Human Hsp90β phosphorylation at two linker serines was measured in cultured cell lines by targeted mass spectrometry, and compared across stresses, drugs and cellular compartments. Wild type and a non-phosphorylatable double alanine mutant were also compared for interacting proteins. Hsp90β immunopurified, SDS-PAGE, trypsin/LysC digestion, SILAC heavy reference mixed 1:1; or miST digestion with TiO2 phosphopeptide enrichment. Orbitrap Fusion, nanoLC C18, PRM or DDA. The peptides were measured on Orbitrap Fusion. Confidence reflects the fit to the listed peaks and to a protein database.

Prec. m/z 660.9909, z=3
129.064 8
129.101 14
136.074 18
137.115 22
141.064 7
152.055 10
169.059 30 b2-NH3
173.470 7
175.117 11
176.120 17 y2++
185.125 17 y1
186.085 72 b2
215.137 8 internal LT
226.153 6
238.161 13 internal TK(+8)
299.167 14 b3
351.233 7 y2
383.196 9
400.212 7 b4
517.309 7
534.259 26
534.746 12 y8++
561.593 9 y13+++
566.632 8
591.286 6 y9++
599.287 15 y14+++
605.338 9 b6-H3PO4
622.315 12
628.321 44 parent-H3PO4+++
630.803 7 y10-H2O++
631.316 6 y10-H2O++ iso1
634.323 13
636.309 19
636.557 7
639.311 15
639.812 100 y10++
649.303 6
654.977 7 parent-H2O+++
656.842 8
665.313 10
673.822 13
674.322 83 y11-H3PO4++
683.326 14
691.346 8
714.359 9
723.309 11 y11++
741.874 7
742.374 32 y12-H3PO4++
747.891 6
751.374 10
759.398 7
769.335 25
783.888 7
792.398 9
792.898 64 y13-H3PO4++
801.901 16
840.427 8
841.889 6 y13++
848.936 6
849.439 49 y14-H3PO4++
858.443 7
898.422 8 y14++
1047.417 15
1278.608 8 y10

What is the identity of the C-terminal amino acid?
Arginine [R].

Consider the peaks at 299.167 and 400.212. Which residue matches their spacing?
A residue mass of 101.048, that of threonine (T), matches the observed gap of 101.045.

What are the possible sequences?
- GQLTK(+8)S(ph)PLAQMEEER(+10)R(+10) (0.99)